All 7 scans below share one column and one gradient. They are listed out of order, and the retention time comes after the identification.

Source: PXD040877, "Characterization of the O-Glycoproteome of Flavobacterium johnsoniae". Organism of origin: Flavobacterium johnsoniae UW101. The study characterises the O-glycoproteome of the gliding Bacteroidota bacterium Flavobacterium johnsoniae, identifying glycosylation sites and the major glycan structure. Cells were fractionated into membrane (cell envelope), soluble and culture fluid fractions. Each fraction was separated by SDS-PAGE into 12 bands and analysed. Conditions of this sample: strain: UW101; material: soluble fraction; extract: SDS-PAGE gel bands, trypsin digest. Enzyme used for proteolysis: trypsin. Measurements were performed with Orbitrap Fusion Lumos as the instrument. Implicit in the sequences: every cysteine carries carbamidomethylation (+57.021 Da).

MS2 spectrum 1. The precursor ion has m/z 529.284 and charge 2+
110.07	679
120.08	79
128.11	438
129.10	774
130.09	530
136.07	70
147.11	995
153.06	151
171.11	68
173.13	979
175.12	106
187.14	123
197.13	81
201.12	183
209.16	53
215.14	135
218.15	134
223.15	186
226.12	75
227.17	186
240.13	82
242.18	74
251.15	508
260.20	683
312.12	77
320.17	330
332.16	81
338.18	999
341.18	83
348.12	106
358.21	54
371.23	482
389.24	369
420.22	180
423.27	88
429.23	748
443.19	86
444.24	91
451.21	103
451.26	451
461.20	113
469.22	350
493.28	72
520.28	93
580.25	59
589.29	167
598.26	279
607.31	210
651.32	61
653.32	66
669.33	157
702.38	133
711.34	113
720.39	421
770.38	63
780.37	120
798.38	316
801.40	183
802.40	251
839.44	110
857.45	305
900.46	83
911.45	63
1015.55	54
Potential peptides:
* SLHLW(diox)EIK (90%)
Labelled peaks:
147.11 → y1
260.20 → y2
389.24 → y3
607.31 → y4
720.39 → y5
857.45 → y6
429.23 → y6 2+
201.12 → b2
338.18 → b3
451.26 → b4
669.33 → b5
798.38 → b6
911.45 → b7
129.10 → y1-H2O
130.09 → y1-NH3
242.18 → y2-H2O
371.23 → y3-H2O
589.29 → y4-H2O
702.38 → y5-H2O
839.44 → y6-H2O
420.22 → y6-H2O 2+
320.17 → b3-H2O
651.32 → b5-H2O
780.37 → b6-H2O
173.13 → a2
423.27 → a4
770.38 → a6
520.28 → p-H2O 2+
223.15 → internal-LH-CO
251.15 → internal-LH
332.16 → internal-LW(diox)
348.12 → internal-W(diox)E
443.19 → internal-LW(diox)E-H2O
461.20 → internal-LW(diox)E
469.22 → internal-HLW(diox)
598.26 → internal-HLW(diox)E
110.07 → immonium H
tR = 27.3 min

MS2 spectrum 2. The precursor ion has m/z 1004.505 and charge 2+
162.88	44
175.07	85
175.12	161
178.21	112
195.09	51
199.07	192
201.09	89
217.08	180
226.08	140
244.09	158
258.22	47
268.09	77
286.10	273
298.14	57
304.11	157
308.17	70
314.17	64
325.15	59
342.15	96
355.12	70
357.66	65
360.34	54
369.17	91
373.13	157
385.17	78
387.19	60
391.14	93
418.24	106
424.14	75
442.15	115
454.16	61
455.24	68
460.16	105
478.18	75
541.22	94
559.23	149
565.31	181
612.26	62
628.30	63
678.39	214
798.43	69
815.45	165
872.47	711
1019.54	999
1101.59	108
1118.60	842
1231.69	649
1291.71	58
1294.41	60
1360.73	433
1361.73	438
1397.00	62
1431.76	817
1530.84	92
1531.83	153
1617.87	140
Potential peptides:
* SSSESVAELVFGHLFSGVR (99%)
Labelled peaks:
175.12 → y1
418.24 → y4
565.31 → y5
678.39 → y6
815.45 → y7
872.47 → y8
1019.54 → y9
1118.60 → y10
1231.69 → y11
1360.73 → y12
1431.76 → y13
1530.84 → y14
1617.87 → y15
175.07 → b2
391.14 → b4
478.18 → b5
798.43 → y7-NH3
244.09 → b3-H2O
373.13 → b4-H2O
460.16 → b5-H2O
559.23 → b6-H2O
195.09 → internal-GH
199.07 → internal-SE-H2O
201.09 → internal-AE
217.08 → internal-SE
286.10 → internal-SSE-H2O
304.11 → internal-SSE
308.17 → internal-GHL
314.17 → internal-AEL
342.15 → internal-FGH
387.19 → internal-ESVA
455.24 → internal-FGHL
1361.73 → y12 isotope
1531.83 → y14 isotope
tR = 44.8 min

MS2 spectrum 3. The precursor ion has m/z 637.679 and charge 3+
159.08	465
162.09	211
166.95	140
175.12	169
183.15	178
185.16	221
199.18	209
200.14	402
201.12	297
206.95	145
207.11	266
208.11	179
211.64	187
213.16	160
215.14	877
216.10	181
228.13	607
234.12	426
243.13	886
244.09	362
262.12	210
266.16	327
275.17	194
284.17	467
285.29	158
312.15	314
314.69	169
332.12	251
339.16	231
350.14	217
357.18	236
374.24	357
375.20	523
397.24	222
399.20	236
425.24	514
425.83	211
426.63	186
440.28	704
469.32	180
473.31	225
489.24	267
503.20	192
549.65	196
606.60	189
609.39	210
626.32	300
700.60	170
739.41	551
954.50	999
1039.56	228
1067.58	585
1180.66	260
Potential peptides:
* IENINFLLSQINLN(deam)HK (95%)
Labelled peaks:
284.17 → y2
399.20 → y3
626.32 → y5
739.41 → y6
954.50 → y8
1067.58 → y9
1180.66 → y10
243.13 → b2
357.18 → b3
266.16 → y2-H2O
339.16 → b3-H2O
215.14 → a2
375.20 → internal-INF
489.24 → internal-NINF
tR = 41.0 min

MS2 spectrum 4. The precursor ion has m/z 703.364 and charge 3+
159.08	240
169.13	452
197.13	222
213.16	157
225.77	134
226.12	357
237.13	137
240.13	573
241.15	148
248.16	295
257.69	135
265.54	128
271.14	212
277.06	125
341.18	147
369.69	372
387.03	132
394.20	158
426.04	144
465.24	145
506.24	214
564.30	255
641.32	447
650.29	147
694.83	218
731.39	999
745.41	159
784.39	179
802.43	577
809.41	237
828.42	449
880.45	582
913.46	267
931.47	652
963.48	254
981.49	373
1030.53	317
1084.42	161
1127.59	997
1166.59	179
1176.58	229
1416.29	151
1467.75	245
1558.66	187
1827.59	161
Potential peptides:
* SAEKPQPAATPVEAPKQ(deam)ETK (95%)
Labelled peaks:
248.16 → y2
506.24 → y4
731.39 → y6
802.43 → y7
931.47 → y8
1030.53 → y9
1127.59 → y10
564.30 → y10 2+
1467.75 → y14
159.08 → b2
641.32 → b6
369.69 → b7 2+
809.41 → b8
880.45 → b9
981.49 → b10
913.46 → y8-H2O
963.48 → b10-H2O
169.13 → internal-PV-CO
197.13 → internal-PV
226.12 → internal-PQ
240.13 → internal-PAA
341.18 → internal-PAAT
394.20 → internal-PQPA
465.24 → internal-PQPAA
tR = 21.1 min

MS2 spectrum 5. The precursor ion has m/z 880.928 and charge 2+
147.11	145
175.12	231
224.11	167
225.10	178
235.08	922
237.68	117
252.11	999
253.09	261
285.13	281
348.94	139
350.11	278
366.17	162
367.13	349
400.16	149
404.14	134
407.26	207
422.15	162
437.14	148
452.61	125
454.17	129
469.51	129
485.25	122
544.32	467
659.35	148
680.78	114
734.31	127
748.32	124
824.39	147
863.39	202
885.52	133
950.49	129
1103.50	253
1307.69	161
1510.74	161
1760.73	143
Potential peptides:
* NHDSSTSFLLN(deam)HFLK (99%)
Labelled peaks:
147.11 → y1
407.26 → y3
544.32 → y4
659.35 → y5
885.52 → y7
1307.69 → y11
252.11 → b2
367.13 → b3
454.17 → b4
235.08 → b2-NH3
350.11 → b3-NH3
437.14 → b4-NH3
224.11 → a2
225.10 → internal-HD-CO
253.09 → internal-HD
285.13 → internal-HF
366.17 → internal-LN(deam)H
400.16 → internal-N(deam)HF
tR = 35.2 min

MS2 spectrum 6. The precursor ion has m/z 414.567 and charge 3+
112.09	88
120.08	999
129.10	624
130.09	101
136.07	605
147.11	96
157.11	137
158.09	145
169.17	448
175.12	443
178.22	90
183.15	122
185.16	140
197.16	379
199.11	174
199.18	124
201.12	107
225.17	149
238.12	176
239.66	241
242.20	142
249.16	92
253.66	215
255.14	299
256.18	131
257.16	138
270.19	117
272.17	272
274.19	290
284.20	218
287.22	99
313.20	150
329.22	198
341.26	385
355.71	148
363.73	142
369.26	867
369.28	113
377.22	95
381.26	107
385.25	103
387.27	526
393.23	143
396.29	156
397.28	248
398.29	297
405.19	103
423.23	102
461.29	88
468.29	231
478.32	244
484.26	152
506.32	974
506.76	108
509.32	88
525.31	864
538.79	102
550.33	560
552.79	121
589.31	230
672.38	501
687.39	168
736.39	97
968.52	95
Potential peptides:
* RVIHFGM(ox)IPR (99%)
Labelled peaks:
175.12 → y1
272.17 → y2
385.25 → y3
589.31 → y5
256.18 → b2
369.26 → b3
506.32 → b4
253.66 → b4 2+
355.71 → b6 2+
157.11 → y1-H2O
158.09 → y1-NH3
255.14 → y2-NH3
468.29 → y4-CH4SO
525.31 → y5-CH4SO
672.38 → y6-CH4SO
120.08 → b2-NH3 2+
341.26 → a3
478.32 → a4
393.23 → p-CH4SO 3+
112.09 → immonium R-NH3
tR = 24.5 min

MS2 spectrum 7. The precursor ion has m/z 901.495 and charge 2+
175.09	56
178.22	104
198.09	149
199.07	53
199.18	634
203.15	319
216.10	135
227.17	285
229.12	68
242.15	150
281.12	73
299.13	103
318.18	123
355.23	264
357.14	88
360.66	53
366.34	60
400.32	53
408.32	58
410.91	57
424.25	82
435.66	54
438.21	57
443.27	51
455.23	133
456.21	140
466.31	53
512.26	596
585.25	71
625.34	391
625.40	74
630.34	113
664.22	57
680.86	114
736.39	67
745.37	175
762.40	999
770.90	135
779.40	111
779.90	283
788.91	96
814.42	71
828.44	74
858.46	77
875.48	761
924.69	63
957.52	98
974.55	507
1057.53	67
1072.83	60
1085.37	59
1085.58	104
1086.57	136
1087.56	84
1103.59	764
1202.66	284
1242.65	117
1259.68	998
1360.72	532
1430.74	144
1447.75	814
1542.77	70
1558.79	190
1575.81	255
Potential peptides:
* IIQSTGVEVIHLGHDR(me2) (90%)
Labelled peaks:
203.15 → y1
318.18 → y2
455.23 → y3
512.26 → y4
625.34 → y5
762.40 → y6
875.48 → y7
974.55 → y8
1103.59 → y9
1202.66 → y10
1259.68 → y11
630.34 → y11 2+
1360.72 → y12
680.86 → y12 2+
1447.75 → y13
1575.81 → y14
227.17 → b2
355.23 → b3
828.44 → b8
438.21 → y3-NH3
745.37 → y6-NH3
858.46 → y7-NH3
957.52 → y8-NH3
1085.58 → y9-H2O
1086.57 → y9-NH3
1242.65 → y11-NH3
1430.74 → y13-NH3
1558.79 → y14-NH3
779.40 → y14-H2O 2+
779.90 → y14-NH3 2+
424.25 → b4-H2O
199.18 → a2
198.09 → internal-QS-H2O
216.10 → internal-QS
229.12 → internal-VE
242.15 → internal-IQ
tR = 28.9 min